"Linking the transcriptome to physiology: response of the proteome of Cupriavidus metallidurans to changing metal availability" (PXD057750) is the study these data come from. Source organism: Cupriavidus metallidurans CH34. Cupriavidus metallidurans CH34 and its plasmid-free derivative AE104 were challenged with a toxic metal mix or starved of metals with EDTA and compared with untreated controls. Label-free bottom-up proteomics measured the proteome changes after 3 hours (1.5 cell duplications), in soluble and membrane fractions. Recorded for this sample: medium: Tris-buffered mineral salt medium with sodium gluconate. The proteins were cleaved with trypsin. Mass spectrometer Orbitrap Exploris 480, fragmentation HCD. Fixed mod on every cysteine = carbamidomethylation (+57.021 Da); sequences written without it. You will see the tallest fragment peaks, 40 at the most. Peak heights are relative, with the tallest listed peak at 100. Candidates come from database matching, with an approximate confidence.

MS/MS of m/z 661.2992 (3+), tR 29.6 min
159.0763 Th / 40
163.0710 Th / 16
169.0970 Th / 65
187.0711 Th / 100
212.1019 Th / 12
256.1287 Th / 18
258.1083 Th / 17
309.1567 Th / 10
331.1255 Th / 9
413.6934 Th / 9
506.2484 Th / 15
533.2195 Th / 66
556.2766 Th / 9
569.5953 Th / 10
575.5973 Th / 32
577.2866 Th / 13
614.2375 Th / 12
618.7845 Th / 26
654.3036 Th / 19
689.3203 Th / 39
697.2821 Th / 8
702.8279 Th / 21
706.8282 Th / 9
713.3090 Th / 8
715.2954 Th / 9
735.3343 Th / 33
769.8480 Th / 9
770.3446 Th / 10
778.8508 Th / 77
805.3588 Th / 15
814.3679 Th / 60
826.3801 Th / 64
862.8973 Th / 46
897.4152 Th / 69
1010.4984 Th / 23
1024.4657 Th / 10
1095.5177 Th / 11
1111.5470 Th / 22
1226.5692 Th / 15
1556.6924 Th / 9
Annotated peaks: 163.0710 [y2], 533.2195 [y6], 689.3203 [y7], 826.3801 [y8], 413.6934 [y8 2+], 897.4152 [y9], 1010.4984 [y10], 1111.5470 [y11], 556.2766 [y11 2+], 1226.5692 [y12], 706.8282 [y14 2+], 735.3343 [y15 2+], 1556.6924 [y16], 778.8508 [y16 2+], 814.3679 [y17 2+], 862.8973 [y18 2+], 575.5973 [y18 3+], 187.0711 [b2], 258.1083 [b3], 769.8480 [y16-H2O 2+], 805.3588 [y17-H2O 2+], 159.0763 [a2], 169.0970 [internal AP], 256.1287 [internal PAS], 331.1255 [internal SGGE], 506.2484 [internal HRPN[Deamidated]], 770.3446 [y16-H2O 2+ 13C]
Putative peptide: ADAPASGGEDTLAHRPN[Deamidated]GTSG - 95%
Modifications: deamidation on N17
Formula: C79H124N26O34
Calculated mass: 1980.8773 Da
Precursor mass error: -0.8 ppm
Bond coverage: 14 of 20
Neutral mass: 1980.876 Da